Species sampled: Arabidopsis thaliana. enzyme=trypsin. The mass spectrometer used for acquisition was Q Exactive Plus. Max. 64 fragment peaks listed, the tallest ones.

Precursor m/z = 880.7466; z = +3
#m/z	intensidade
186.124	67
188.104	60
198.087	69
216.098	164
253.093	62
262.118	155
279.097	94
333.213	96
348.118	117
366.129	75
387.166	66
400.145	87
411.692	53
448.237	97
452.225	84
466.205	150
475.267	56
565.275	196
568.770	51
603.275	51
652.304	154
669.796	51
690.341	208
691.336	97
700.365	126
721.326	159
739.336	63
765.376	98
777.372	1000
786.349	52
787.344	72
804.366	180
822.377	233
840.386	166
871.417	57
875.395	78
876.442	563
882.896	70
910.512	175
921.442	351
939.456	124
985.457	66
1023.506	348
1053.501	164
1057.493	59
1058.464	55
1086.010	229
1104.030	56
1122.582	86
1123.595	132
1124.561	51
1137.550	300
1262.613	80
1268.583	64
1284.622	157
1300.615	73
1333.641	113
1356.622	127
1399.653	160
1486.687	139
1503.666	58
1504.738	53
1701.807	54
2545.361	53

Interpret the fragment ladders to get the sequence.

Neutral precursor mass: 2639.218 Da, from m/z 880.7466 at charge 3+.

y series (read from the C-terminus; start 19.018, water plus a proton):
y(n) 333.213: +314.195 = an unread stretch
y(n) 448.237: +115.024 = D
y(n) 690.341: +242.104 = a gap, perhaps N + Q
y(n) 777.372: +87.031 = S
y(n) 876.442: +99.070 = V
y(n) 1023.506: +147.064 = F
y(n) 1137.550: +114.044 = N
y(n) 1284.622: +147.072 = F
y(n) 1399.653: +115.031 = D
y(n) 1486.687: +87.034 = S
Between the last y ion and the whole peptide (MH+): 1153.54 = an unread stretch

The b series is read from the N-terminus and starts from a proton (1.007):
b(n) 466.205: +465.198 = an unread stretch
b(n) 565.275: +99.070 = V
b(n) 652.304: +87.029 = S
b(n) 739.336: +87.032 = S
b(n) 840.386: +101.050 = T
b(n) 939.456: +99.070 = V
b(n) 1053.501: +114.045 = N
b(n) 1356.622: +303.121 = a gap, perhaps M(+15.99) + R

Between the cleavages of b 1053.501 and y 1486.687, by the precursor mass: 101.04 = T

Partial sequence: [465.198]VSSTVNTSDFNFVS[242.104]D[314.195].

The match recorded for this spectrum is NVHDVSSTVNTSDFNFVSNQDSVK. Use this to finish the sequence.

- NVHD: calculated 465.197, observed 465.198
- NQ: calculated 242.102, observed 242.104
- SVK: calculated 314.195, observed 314.195
Its calculated mass is 2639.210 Da, and the precursor gives 2639.218.

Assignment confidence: 0.99
Fragment assignments: 777.372 y7, 876.442 y8, 921.442 b9-H2O, 1023.506 y9, 1137.550 y10, 822.377 b8-H2O, 690.341 y6, 565.275 b5, 840.386 b8, 1053.501 b10, 216.098 internal NT, 1399.653 y12, 721.326 b7-H2O, 1284.622 y11, 262.118 internal FN, 652.304 b6, 466.205 b4, 1486.687 y13, 1356.622 b13, 939.456 b9, 448.237 y4, 333.213 y3, 882.896 b16++, 198.087 internal NT-H2O, 186.124 a2, 739.336 b7, 253.093 internal HD, 188.104 internal NT-CO, 1503.666 b14, 411.692 b8-H2O++, 669.796 b13-H2O++, 568.770 b11-H2O++